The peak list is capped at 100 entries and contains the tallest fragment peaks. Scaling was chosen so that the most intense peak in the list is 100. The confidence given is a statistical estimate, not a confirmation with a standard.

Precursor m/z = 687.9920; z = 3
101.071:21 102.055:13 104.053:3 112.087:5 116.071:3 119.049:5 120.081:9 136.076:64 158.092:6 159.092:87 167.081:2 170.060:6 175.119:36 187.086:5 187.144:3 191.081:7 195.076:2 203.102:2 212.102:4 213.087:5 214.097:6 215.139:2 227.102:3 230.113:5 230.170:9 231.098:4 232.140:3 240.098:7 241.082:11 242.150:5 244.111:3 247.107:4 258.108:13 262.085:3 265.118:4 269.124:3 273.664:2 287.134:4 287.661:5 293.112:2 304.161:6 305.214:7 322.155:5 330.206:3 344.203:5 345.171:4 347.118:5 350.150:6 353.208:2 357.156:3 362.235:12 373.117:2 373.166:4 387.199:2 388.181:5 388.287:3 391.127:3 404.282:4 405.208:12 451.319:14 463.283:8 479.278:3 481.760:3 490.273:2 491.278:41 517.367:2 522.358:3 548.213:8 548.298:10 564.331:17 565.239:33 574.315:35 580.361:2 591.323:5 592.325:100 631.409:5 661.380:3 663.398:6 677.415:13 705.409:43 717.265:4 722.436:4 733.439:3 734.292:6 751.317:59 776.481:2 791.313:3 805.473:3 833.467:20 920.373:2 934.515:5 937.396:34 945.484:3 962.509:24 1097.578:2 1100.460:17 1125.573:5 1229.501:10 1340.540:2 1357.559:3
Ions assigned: 101.071 -> Imm-Q, 102.055 -> Imm-E, 112.087 -> Imm-R-NH3, 136.076 -> Imm-Y, 158.092 -> y1-NH3, 159.092 -> Imm-W, 175.119 -> y1, 187.144 -> int. TL-CO, 203.102 -> int. ET-CO, 213.087 -> int. ET-H2O, 215.139 -> int. TL, 230.113 -> int. QE-CO, 231.098 -> int. ET, 240.098 -> int. QE-H2O, 242.150 -> int. LQ, 258.108 -> int. QE, 262.085 -> int. C(+57.02)T, 265.118 -> int. EY-CO, 287.134 -> y2-NH3, 293.112 -> int. EY, 304.161 -> y2, 305.214 -> cleaved tag, 322.155 -> int. YW-CO, 345.171 -> int. WW-CO, 347.118 -> int. WC(+57.02), 350.150 -> int. YW, 362.235 -> b1, 373.117 -> int. C(+57.02)TE-H2O, 373.166 -> int. WW, 387.199 -> y3-H2O, 388.181 -> y3-NH3, 391.127 -> int. C(+57.02)TE, 405.208 -> y3, 463.283 -> a2, 491.278 -> b2, 548.213 -> y4-NH3, 564.331 -> a3, 565.239 -> y4, 574.315 -> b3-H2O, 592.325 -> b3, 677.415 -> a4, 705.409 -> b4, 734.292 -> y5-NH3, 751.317 -> y5, 805.473 -> a5, 833.467 -> b5, 920.373 -> y6-NH3, 934.515 -> a6, 937.396 -> y6, 945.484 -> b6-NH3, 962.509 -> b6, 1097.578 -> a7, 1100.460 -> y7, 1125.573 -> b7, 1229.501 -> y8, 1340.540 -> y9-NH3, 1357.559 -> y9
Possible identities:
  (+304.21)-GETLQEYWWC(+57.02)TER [0.99]
Monoisotopic mass: 2060.9587 Da
Precursor error: -2.2 ppm
Explained intensity: 82%
Backbone bonds with an ion: 12 of 12
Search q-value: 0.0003
Observed mass: 2060.954 Da
Order not fixed by the main ion series: none

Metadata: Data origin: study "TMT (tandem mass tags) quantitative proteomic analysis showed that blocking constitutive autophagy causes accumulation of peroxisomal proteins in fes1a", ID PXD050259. Sample organism: Arabidopsis thaliana. The proteins had been digested by trypsin. Instrument: Q Exactive HF; fragmentation: HCD.